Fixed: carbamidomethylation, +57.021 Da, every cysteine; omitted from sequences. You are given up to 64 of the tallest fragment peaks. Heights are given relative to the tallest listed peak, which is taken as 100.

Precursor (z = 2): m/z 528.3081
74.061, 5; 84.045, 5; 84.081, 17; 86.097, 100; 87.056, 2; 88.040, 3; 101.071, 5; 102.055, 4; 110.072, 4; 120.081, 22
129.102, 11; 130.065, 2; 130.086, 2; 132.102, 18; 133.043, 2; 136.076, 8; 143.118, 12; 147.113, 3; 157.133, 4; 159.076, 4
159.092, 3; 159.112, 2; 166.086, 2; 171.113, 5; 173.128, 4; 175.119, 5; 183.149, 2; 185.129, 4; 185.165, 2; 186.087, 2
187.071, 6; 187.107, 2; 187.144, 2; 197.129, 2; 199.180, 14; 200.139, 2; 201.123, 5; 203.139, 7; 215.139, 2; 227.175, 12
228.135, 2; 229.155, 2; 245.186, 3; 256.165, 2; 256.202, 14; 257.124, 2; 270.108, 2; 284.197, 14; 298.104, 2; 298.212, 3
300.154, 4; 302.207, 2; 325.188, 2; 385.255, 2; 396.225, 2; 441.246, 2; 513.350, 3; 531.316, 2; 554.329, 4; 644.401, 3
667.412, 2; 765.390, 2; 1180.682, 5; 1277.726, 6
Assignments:
132.10 → y1 +L
203.14 → y2 +A
227.18 → b2 +LL
298.21 → b3 +A
554.33 → b6 +AGQ
667.41 → b7 +L
185.13 → y2-H2O
300.15 → y3-H2O
199.18 → a2
159.08 → internal AD-CO
186.09 → internal GQ
187.07 → internal AD
256.17 → internal LAA
257.12 → internal AGQ
84.05 → Q-NH3 immonium
86.10 → L/I immonium
88.04 → D immonium
101.07 → Q immonium
Putative IDs:
#1 LLAAGQLADAL (99%)
Mods: none
Theoretical neutral mass: 1054.6023 Da
Precursor mass error: -0.6 ppm
Matched intensity: 49%
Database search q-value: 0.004
From protein: DnaJ homolog subfamily C member 3 (Dnajc3, Q91YW3)
Taxon: Mus musculus
Neutral mass: 1054.602 Da
Termini: one end was not made by the enzyme
Residues whose order the peaks leave open: A4-Q6, A8-D9

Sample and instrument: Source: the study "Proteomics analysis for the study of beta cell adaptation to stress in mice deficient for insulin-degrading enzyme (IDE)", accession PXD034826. Sample: Mus musculus. Recorded for this sample: strain: NOD; material: pancreatic islets. Proteins were proteolysed with trypsin. Spectra were acquired on timsTOF. The software merged each recognised isotope cluster into one peak at charge 1.